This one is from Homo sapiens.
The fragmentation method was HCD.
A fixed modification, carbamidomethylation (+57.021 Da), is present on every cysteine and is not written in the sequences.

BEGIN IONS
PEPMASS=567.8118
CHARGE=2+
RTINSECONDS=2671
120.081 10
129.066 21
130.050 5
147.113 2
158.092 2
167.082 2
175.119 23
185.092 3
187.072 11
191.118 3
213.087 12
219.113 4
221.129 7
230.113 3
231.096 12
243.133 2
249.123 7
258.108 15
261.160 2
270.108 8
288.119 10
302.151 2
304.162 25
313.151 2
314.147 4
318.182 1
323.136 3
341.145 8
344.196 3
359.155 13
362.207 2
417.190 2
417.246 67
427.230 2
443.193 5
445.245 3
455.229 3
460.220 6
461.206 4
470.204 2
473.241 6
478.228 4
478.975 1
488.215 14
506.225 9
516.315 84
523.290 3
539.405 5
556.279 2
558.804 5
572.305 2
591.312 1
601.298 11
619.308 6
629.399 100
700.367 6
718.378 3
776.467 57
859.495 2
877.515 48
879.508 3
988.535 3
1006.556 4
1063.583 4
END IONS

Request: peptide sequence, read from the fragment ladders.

Precursor record: m/z 567.8118 | charge 2+ | neutral mass 1133.609 Da.

y-ion series, C-terminus onward, starting at 19.018 (water plus a proton):
y1 175.119: +156.101 = R
y2 304.162: +129.043 = E
y3 417.246: +113.084 = L/I
y4 516.315: +99.069 = V
y5 629.399: +113.084 = L/I
y6 776.467: +147.068 = F
y7 877.515: +101.048 = T
y8 1006.556: +129.041 = E
y9 1063.583: +57.027 = G
The whole peptide (MH+) lies 71.03 above the last y ion, matching A

Stepping through the b ions from the N-terminus, beginning from a proton (1.007):
b? 129.066: +128.059 = a gap (could be Q, or A + G, in either order)
b? 258.108: +129.042 = E
b? 359.155: +101.047 = T
b? 506.225: +147.070 = F
b? 619.308: +113.083 = L/I
b? 718.378: +99.070 = V
Delta (MH+ - H2O - last b): 398.23 = residues not identified by this step

Assigned peptide AGETFLVLER, theoretical mass 1133.608 Da. Caveat: nothing in these steps tells L from I.

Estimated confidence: 99%
What each peak is:
* 629.399 = y5
* 516.315 = y4
* 417.246 = y3
* 776.467 = y6
* 877.515 = y7
* 304.162 = y2
* 175.119 = y1
* 129.066 = b2
* 258.108 = b3
* 488.215 = b5-H2O
* 359.155 = b4
* 213.087 = int ET-H2O
* 231.096 = int ET
* 601.298 = b6-H2O
* 187.072 = int GE
* 288.119 = int GET
* 120.081 = immonium F
* 506.225 = b5
* 341.145 = b4-H2O
* 270.108 = int GET-H2O
* 221.129 = int TF-CO
* 249.123 = int TF
* 619.308 = b6
* 700.367 = b7-H2O
* 558.804 = precursor-H2O 2+
* 1063.583 = y9
* 1006.556 = y8
* 478.228 = a5
* 230.113 = a3
* 718.378 = b7
* 523.290 = y9-H2O 2+
* 344.196 = int TFL-H2O
* 243.133 = int LE
* 362.207 = int TFL
* 261.160 = int FL
* 158.092 = y1-NH3
* 591.312 = a6